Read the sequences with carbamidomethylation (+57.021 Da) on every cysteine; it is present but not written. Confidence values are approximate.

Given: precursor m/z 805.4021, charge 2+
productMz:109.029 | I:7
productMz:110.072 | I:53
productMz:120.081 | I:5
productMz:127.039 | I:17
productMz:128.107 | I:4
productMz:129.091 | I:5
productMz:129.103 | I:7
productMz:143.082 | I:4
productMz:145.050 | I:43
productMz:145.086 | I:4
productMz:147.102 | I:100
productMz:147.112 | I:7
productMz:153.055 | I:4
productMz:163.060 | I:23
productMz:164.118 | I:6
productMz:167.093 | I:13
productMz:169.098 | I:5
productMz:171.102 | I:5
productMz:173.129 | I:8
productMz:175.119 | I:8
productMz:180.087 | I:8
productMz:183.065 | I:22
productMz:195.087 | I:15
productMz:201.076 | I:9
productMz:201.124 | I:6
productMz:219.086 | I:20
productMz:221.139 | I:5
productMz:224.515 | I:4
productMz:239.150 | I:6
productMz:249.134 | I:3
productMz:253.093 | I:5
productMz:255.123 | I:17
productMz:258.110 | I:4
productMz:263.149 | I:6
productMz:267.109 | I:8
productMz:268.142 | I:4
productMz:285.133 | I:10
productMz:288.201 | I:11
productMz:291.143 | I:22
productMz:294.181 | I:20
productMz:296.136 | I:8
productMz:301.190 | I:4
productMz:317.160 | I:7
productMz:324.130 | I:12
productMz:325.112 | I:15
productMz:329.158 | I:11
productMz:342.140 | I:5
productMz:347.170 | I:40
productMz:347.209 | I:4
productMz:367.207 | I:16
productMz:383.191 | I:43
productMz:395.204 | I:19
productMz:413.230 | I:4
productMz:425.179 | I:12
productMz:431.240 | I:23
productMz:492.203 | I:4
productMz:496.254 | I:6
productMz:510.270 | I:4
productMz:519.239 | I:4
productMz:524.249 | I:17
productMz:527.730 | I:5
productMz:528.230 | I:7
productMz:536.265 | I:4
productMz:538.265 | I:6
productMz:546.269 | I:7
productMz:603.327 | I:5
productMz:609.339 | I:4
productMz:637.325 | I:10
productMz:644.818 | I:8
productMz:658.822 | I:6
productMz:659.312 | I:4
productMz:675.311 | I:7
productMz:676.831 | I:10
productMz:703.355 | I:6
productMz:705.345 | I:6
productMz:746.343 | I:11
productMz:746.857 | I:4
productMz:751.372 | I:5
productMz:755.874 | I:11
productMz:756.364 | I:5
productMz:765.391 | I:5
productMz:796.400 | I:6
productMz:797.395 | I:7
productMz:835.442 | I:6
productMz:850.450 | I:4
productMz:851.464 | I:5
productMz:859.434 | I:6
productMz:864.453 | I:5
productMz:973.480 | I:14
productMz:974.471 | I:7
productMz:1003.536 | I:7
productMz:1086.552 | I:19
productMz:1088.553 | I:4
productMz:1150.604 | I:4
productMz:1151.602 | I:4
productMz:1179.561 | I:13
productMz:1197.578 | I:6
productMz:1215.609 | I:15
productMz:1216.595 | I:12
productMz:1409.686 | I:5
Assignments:
Imm-H 110.072
Imm-F 120.081
y(1)-H2O 129.103
y(1) 147.112
a(2) 173.129
b(2) 201.124
y(2) 294.181
internal TGH 296.136
internal GHE 324.130
a(4) 367.207
b(4) 395.204
y(3)-H2O 413.230
internal TGHE 425.179
y(3) 431.240
a(5) 496.254
b(5) 524.249
y(4) 546.269
a(6) 609.339
b(6) 637.325
b(12)(2+) 658.822
y(5) 675.311
y(11)(2+) 676.831
y(12)(2+) 705.345
y(6) 746.343
y(13)-H2O(2+) 746.857
b(7) 751.372
y(13)(2+) 755.874
p-H2O(2+) 796.400
y(7) 859.434
b(8) 864.453
y(8) 973.480
y(9) 1086.552
b(11) 1179.561
y(10)-H2O 1197.578
y(10) 1215.609
y(12) 1409.686
Proposed peptides:
  VTGHELNLAEDHFK | 99%
Modifications: none; Molecular formula: C71H108N20O23; Explained intensity: 37%; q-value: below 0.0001; Taxon: Chlamydomonas reinhardtii

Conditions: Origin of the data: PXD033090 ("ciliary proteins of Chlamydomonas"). Organism: Chlamydomonas reinhardtii. Cilia isolated by pH shock deciliation and sucrose gradient; RIPA lysis, acetone precipitation, reduction/alkylation, trypsin digestion in SDC; nano-LC C18 (EASY-nLC1200) on Q Exactive HF-X, DDA top 20 HCD; label-free quantification. Conditions of this sample: strain: 21gr (CC-1690, mt+); genotype: wild type; material: cilia. Protease used: trypsin. Fragmentation: HCD.